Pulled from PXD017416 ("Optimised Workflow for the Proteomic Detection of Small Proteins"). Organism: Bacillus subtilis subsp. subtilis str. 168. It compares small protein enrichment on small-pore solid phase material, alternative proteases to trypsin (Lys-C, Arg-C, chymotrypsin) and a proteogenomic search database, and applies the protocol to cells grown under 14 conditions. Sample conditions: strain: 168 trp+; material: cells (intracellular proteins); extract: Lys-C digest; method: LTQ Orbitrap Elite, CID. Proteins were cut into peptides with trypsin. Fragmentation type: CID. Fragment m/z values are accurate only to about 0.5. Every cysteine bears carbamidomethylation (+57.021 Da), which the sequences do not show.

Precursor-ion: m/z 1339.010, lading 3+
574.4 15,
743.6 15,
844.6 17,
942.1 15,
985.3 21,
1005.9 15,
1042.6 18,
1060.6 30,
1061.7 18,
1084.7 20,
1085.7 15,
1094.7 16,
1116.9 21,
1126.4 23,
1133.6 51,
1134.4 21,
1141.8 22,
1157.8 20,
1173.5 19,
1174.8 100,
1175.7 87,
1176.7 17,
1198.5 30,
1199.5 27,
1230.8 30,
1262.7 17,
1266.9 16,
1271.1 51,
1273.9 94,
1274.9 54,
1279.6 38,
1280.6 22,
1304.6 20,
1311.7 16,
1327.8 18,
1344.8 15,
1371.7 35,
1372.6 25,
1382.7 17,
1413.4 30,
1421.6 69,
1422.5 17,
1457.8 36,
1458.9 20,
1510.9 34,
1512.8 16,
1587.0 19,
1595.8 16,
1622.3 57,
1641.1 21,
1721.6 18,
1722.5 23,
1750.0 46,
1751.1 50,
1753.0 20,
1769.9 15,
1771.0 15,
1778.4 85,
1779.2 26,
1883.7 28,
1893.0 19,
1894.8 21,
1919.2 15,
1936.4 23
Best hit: VIGVGGGGNNAVNRMIEN(deam)EVQGVEYIAVNTDAQALNLSK
How sure: outside chance
Other contenders: VIGVGGGGNNAVN(deam)RMIENEVQGVEYIAVNTDAQALNLSK (outside chance); VIGVGGGGNNAVNRMIENEVQ(deam)GVEYIAVNTDAQALNLSK (outside chance); VIGVGGGGNNAVNR(cit)MIENEVQGVEYIAVNTDAQALNLSK (outside chance)
Fragment matches for the first candidate: 574.4 [y_5] | 844.6 [y_8] | 942.1 [b_19²⁺] | 1042.6 [y_10-H2O] | 1060.6 [y_10] | 1061.7 [y_10 iso1] | 1133.6 [b_23²⁺] | 1174.8 [y_11] | 1175.7 [y_11 iso1] | 1198.5 [b_24²⁺] | 1273.9 [y_12] | 1274.9 [y_12 iso1] | 1279.6 [b_25²⁺] | 1344.8 [y_13] | 1371.7 [b_27²⁺] | 1421.6 [b_28²⁺] | 1457.8 [y_14] | 1458.9 [y_14 iso1] | 1510.9 [y_27²⁺] | 1595.8 [y_29²⁺] | 1721.6 [b_34²⁺] | 1750.0 [y_16] | 1751.1 [y_16 iso1] | 1778.4 [b_35²⁺] | 1893.0 [y_37-H2O²⁺]